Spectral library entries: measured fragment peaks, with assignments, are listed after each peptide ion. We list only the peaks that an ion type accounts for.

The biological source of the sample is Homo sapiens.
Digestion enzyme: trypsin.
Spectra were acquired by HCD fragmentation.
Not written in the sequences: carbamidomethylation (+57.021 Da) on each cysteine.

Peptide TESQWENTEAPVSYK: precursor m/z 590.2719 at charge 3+
129.1021 48 y1-H2O
130.0858 6 y1-NH3
136.0752 10 Y immonium
147.1124 35 y1
159.0912 13 W immonium
197.1282 6 int(PV)
203.1020 14 a2
216.0980 10 int(SQ)
231.0969 36 b2
297.1685 50 y5 2+
397.2076 34 y3
428.1758 11 b4-H2O
593.3264 100 y5
632.2705 9 b5
664.3705 59 y6
793.4033 28 y7
1605.6606 8 b14-NH3
Confidence in the match: firm

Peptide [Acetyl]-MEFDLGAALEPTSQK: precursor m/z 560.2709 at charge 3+
101.0712 7 Q immonium
102.0551 49 E immonium
104.0528 43 M immonium
120.0806 100 F immonium
129.1017 26 y1-H2O
130.0864 20 y1-NH3
146.0630 58 a1
147.1126 31 y1
157.1330 19 int(AL-CO)
171.1123 6 int(LG)
173.0912 15 y3-NH3 2+
174.0579 58 b1
185.1279 12 int(AL)
201.1226 36 int(DL-CO)
215.1388 11 int(LE-CO)
229.1166 11 int(DL)
243.1328 14 int(LE)
263.1013 6 int(FD)
280.6553 23 y5 2+
286.1386 17 int(DLG)
303.1014 22 b2
362.2012 14 y3
374.1356 21 int(EFD-H2O)
392.1440 20 int(EFD)
414.1968 7 int(PTSQ)
463.2475 12 y4
542.2937 21 y5-H2O
543.2829 5 y5-NH3
565.1938 15 b4
671.3342 25 y6-H2O
689.3390 22 y6
735.2980 14 b6
802.4271 23 y7
873.4584 16 y8
944.4916 6 y9
1001.5170 24 y10
Confidence in the match: firm